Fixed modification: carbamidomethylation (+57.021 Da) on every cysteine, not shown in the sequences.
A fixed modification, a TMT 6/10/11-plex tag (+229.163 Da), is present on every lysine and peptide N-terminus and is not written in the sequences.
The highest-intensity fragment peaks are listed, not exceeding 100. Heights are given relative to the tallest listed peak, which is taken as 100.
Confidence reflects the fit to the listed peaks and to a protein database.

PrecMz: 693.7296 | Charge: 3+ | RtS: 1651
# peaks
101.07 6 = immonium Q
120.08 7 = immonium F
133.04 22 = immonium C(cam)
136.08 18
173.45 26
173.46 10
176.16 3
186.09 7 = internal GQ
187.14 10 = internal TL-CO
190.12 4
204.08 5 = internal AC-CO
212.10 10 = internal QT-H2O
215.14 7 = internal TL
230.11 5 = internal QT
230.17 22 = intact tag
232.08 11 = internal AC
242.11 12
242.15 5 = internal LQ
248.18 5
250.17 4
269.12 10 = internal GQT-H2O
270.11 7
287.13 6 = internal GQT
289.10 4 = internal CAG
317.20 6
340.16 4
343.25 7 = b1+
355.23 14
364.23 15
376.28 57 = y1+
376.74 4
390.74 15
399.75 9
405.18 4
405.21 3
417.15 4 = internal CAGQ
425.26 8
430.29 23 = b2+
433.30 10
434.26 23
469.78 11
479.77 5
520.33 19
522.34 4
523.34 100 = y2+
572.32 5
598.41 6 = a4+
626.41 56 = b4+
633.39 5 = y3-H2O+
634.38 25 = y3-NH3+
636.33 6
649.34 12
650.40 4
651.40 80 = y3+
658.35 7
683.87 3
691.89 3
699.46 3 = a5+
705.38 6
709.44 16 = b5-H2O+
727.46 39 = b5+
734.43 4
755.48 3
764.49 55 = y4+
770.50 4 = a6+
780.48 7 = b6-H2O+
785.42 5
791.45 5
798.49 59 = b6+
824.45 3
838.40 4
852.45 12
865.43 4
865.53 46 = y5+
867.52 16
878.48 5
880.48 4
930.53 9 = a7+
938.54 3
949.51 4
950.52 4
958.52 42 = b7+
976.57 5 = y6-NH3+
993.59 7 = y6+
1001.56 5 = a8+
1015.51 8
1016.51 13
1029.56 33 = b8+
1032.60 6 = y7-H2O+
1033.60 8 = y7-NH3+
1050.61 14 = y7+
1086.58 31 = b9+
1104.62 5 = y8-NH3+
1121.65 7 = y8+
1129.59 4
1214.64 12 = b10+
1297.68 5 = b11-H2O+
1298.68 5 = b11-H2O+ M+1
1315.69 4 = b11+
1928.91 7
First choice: LSPVTACAGQTLQFK
P(correct): 99%
Modified residues: only the fixed ones
Formula: C87[13C]8H157N21[15N]2O26S
Share of listed intensity explained: 70%
Bond coverage: 13 of 14
Protein match: NHL repeat-containing protein 2 (NHLRC2, Q8NBF2)
Location: 603-617
Apparently also in the isolation window: YAPSGFYIASGDVSGK (3+), giving y2+ 433.30, y3+ 520.33, b5+ 705.38, y5+ 734.43, y6+ 791.45, b6+ 852.45, y7+ 878.48, y8+ 949.51, b7+ 1015.51

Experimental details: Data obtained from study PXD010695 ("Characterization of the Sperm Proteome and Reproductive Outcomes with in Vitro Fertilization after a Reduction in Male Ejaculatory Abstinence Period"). This one is from Homo sapiens. The sample: material: sperm from semen; clinical group: normal. The protease used was trypsin. Data were collected with HCD fragmentation on Orbitrap Fusion.